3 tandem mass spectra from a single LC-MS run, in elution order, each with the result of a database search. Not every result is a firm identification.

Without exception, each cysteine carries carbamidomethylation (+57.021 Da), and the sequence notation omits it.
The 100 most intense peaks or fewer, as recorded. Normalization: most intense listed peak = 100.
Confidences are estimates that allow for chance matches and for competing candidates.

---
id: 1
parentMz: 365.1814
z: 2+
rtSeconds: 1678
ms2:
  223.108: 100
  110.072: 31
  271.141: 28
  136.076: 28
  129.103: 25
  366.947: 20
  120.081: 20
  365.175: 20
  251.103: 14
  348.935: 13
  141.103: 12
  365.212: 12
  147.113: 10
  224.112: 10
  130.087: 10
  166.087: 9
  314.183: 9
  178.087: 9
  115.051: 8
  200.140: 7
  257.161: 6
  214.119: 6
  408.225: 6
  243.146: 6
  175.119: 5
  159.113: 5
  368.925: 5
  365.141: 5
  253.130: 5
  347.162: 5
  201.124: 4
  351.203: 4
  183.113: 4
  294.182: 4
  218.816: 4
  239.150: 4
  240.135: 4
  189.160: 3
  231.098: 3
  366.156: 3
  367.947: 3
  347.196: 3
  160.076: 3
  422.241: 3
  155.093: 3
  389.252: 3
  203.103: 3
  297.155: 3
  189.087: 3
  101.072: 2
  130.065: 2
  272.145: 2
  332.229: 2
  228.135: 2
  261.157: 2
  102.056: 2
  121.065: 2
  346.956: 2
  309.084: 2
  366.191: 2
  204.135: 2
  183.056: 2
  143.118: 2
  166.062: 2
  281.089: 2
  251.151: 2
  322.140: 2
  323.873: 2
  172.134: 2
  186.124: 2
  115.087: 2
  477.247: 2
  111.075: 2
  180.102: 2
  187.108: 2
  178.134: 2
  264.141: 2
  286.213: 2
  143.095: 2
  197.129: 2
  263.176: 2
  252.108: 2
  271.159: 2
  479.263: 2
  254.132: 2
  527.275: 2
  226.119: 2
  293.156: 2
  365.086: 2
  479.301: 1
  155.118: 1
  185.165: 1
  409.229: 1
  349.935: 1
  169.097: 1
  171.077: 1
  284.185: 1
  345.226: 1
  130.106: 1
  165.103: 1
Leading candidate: unassigned

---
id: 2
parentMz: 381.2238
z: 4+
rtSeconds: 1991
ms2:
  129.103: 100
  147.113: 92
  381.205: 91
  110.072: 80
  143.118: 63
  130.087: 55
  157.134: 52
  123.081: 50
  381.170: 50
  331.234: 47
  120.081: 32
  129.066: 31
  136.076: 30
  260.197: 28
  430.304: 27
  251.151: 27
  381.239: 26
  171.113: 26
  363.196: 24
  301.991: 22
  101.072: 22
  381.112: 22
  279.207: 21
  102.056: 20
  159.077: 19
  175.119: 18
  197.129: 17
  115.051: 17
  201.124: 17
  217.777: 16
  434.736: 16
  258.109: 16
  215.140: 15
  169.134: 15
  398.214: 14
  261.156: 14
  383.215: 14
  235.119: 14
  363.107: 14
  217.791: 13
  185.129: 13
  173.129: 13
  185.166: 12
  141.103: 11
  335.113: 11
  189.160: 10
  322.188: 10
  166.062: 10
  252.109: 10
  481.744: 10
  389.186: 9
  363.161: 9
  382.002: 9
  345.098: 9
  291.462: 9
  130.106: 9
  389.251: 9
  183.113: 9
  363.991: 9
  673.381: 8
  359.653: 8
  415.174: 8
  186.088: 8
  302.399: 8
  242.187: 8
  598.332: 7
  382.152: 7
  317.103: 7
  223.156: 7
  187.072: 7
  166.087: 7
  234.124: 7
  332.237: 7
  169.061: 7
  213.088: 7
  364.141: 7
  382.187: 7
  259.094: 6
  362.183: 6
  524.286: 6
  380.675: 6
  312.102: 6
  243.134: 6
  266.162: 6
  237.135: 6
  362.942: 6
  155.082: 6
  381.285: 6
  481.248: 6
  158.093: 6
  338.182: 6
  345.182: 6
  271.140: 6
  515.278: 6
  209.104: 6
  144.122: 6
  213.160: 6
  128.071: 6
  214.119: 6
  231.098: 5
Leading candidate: AIHK[+114.0429]ETGQIVAIK
Est. probability: 90%
Error: -0.9 ppm
Assignments: 147.113 -> y1; 260.197 -> y2; 331.234 -> y3; 430.304 -> y4; 185.129 -> b2; 322.188 -> b3; 129.103 -> y1-H2O; 130.087 -> y1-NH3; 242.187 -> y2-H2O; 338.182 -> b5-H2O 2+; 481.248 -> b8-H2O 2+; 481.744 -> b8-NH3 2+; 157.134 -> a2; 101.072 -> Q immonium; 102.056 -> E immonium; 110.072 -> H immonium; 130.106 -> y1-H2O 13C; 332.237 -> y3 13C

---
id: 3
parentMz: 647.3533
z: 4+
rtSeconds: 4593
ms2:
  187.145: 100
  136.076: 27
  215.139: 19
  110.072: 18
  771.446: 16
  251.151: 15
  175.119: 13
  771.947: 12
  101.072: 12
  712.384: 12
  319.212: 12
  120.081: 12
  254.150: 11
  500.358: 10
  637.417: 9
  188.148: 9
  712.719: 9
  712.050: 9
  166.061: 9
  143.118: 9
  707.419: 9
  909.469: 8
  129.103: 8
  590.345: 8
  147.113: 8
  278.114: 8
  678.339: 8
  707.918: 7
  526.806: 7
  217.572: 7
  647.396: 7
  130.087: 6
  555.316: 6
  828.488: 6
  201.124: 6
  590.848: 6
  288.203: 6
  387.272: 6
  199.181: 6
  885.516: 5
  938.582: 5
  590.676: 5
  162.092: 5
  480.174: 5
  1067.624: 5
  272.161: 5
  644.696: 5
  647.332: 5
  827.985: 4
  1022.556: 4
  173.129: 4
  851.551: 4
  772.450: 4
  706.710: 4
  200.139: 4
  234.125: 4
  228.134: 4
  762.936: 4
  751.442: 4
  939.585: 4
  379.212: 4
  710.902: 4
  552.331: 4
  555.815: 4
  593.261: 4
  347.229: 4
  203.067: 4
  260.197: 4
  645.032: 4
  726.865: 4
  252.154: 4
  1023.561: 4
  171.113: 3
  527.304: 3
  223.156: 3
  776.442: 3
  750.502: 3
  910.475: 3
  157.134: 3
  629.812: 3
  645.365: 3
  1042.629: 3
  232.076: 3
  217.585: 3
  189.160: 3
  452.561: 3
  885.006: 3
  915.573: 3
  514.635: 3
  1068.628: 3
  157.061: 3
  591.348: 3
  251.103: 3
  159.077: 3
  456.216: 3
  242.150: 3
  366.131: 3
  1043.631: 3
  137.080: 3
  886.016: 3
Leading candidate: no reliable match

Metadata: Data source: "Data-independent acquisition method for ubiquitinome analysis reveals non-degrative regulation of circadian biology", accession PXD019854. Taxonomy: Homo sapiens. Sample details: strain: U2OS; material: cells; treatment: MG132 (proteasome inhibitor); dose: 10 µM; time: 4 h; medium: DMEM with 10% fetal bovine serum; extract: diGly (K-ε-GG) antibody enrichment; fraction: pool P2. Digestion protease: trypsin. Spectra from Q Exactive, fragmentation method HCD.